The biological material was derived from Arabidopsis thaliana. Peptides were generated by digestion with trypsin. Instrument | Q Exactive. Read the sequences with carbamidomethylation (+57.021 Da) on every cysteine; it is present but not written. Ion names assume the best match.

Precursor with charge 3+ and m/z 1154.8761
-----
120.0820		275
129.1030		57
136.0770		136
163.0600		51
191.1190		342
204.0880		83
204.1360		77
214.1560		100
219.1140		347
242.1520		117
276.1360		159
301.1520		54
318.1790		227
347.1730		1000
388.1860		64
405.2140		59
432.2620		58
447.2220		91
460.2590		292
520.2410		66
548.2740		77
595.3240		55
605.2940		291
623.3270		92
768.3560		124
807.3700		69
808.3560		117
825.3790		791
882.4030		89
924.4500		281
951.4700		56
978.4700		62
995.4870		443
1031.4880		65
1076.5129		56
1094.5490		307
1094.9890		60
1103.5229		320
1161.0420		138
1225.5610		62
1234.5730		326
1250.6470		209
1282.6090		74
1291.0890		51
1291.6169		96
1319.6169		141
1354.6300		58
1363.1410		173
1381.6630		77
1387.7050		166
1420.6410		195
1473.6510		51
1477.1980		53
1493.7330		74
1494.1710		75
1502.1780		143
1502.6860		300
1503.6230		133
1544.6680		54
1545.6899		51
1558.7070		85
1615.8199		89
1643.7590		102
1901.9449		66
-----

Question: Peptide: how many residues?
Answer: The peptide is 33 residues long.

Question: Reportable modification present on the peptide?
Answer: No.

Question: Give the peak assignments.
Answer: 120.08 -> immonium F, 129.10 -> y_1-18, 136.08 -> immonium Y, 191.12 -> a_2, 204.14 -> y_2, 214.16 -> internal-QL-28, 219.11 -> b_2, 242.15 -> internal-QL, 276.14 -> internal-FQ, 301.15 -> y_3-17, 318.18 -> y_3, 347.17 -> b_3, 405.21 -> internal-QLY, 432.26 -> a_4, 447.22 -> y_4, 460.26 -> b_4, 520.24 -> internal-QLYD, 548.27 -> y_5, 595.32 -> a_5, 605.29 -> y_6, 623.33 -> b_5, 768.36 -> y_7, 807.37 -> b_7-18, 808.36 -> b_7-17, 825.38 -> b_7, 882.40 -> b_8, 924.45 -> y_9, 951.47 -> y_19(2+), 978.47 -> b_9-17, 995.49 -> b_9, 1031.49 -> y_20(2+), 1094.55 -> y_11, 1094.99 -> y_22-17(2+), 1103.52 -> y_22(2+), 1161.04 -> y_23(2+), 1225.56 -> b_23-18(2+), 1234.57 -> b_23(2+), 1250.65 -> y_13, 1282.61 -> y_25-17(2+), 1291.09 -> y_25(2+), 1319.62 -> b_25(2+), 1354.63 -> y_27-17(2+), 1363.14 -> y_27(2+), 1387.71 -> y_14, 1420.64 -> y_28(2+), 1502.18 -> y_29(2+), 1502.69 -> y_29(2+) 13C, 1544.67 -> b_14-17, 1558.71 -> y_30(2+), 1615.82 -> y_16, 1901.94 -> y_19

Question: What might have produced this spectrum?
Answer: AFQLYDSGIFDGSCGTQLDHGVVAVGYGTENGK (firm, 99%)

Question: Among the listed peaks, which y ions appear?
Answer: y2, y3, y4, y5, y6, y7, y9, y11, y13, y14, y16, y19, y20, y22, y23, y25, y27, y28, y29 and y30.

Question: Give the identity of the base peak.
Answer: The ion observed at m/z 347.1730 is b_3. It represents the first 3 residues (AFQ), charge 1+.

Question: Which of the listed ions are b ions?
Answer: b2, b3, b4, b5, b7, b8, b9, b23 and b25.

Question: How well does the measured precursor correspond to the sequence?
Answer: From the calculated m/z, 1154.8684, an error of +6.7 ppm follows.